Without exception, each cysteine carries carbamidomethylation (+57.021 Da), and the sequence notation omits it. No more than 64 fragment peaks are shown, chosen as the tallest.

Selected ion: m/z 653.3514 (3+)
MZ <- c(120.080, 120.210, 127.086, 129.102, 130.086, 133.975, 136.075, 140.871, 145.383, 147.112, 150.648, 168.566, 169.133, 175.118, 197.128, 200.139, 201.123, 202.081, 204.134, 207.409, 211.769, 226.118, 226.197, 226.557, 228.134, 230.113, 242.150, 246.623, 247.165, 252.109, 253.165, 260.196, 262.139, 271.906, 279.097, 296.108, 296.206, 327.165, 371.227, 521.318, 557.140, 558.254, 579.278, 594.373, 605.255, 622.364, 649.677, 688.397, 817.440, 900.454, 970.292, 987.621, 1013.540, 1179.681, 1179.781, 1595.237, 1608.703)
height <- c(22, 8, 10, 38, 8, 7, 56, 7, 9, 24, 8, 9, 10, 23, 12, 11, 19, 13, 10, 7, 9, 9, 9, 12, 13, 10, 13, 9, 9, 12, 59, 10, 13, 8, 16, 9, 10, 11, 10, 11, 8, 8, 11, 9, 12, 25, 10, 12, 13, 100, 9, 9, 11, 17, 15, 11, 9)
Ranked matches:
#1 (+26)-LRPQTYDLQESNVQLK: more likely than not
Measured neutral mass: 1957.032 Da
Assigned peaks: 147.112 = y1 | 260.196 = y2 | 688.397 = y6 | 817.440 = y7 | 296.206 = b2 | 521.318 = b4 | 622.364 = b5 | 900.454 = b7 | 1013.540 = b8 | 129.102 = y1-H2O | 130.086 = y1-NH3 | 371.227 = y3-NH3 | 594.373 = a5 | 327.165 = PQT internal | 605.255 = PQTYD internal | 136.075 = imm. Y

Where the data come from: The sample comes from Homo sapiens. Sample conditions: strain: OCI-AML5; material: cells. Enzymatic digestion was performed using trypsin. The measurements used Q Exactive HF as the mass spectrometer and HCD for fragmentation.